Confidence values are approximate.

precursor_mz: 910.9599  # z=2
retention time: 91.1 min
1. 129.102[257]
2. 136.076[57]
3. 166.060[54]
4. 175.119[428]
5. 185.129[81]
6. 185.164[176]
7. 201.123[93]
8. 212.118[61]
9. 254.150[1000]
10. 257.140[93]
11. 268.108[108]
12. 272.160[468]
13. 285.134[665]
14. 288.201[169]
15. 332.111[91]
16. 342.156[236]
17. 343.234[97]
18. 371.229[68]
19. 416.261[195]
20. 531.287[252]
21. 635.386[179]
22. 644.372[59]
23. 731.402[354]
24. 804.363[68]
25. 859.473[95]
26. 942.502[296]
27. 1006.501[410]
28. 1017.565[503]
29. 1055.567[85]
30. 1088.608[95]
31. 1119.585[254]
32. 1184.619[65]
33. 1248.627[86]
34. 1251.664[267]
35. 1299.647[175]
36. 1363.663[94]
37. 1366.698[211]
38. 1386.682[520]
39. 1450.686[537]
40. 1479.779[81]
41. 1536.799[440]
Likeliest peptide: ASLVSDEIM[+15.9949]QSIDQLR
Certainty: very strong, 99%
Not ruled out: n/a
Mods: oxidation on M9 | Molecular formula: C75H129N21O29S | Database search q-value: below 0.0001
Fragment matches: y1 175.119; y2 288.201; y3 416.261; y4 531.287; y5 644.372; y6 731.402; y7 859.473; y8 1006.501; y9 1119.585; y10 1248.627; y11 1363.663; y12 1450.686; b3 272.160; b4 371.229; y8-64 942.502; y10-64 1184.619; y11-64 1299.647; y12-64 1386.682; b3-18 254.150; a4 343.234; int SL 201.123; int SDE 332.111
Further peaks fit a co-eluting peptide: FHGLDYAPVADFSLLR, charge 2, m/z 910.97; its peaks: b2 285.134; b3 342.156; y5 635.386; b7 804.363; y10 1088.608; y12 1366.698; y13 1479.779; y14 1536.799

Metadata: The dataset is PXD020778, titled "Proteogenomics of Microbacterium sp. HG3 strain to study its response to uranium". Sample species: Microbacterium sp. Recorded for this sample: strain: HG3. Cleavage enzyme: trypsin. MS/MS acquired on Q Exactive HF.